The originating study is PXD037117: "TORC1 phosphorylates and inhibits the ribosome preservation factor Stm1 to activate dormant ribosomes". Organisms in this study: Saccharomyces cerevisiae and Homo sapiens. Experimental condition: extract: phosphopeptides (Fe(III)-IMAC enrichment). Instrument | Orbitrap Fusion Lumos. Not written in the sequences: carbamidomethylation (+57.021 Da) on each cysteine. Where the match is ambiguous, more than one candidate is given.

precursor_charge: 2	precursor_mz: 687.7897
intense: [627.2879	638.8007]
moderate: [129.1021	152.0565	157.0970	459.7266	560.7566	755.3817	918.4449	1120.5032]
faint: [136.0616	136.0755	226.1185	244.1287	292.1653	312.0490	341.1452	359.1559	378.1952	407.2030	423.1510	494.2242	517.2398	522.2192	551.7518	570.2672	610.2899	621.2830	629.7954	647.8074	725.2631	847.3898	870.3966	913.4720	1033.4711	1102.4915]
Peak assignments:
ion	m/z
a2	129.10
imm(Y)	136.08
b2	157.10
b3-H2O	226.12
b3	244.13
int(YK)	292.17
b4-H2O	341.15
b4	359.16
y6-H3PO4++	378.20
y3-H3PO4	407.20
y7-H3PO4++	459.73
a5	494.22
b9++	517.24
b5	522.22
b10-H3PO4++	551.75
y9-H3PO4++	560.76
y4-H3PO4	570.27
y10-H3PO4++	610.29
y5-H3PO4	627.29
p-H3PO4++	638.80
y5	725.26
y6-H3PO4	755.38
b8	870.40
y7-H3PO4	918.44
b9	1033.47
b10-H3PO4	1102.49
y9-H3PO4	1120.50
Candidate: GVSDYKGYYS[Phospho]R
Posterior probability: 99%
Could also be: none in contention
Modified residues: phosphorylation on S10
Precursor mass error: -0.3 ppm
Bonds covered: 7 of 10
Precursor neutral mass: 1373.565 Da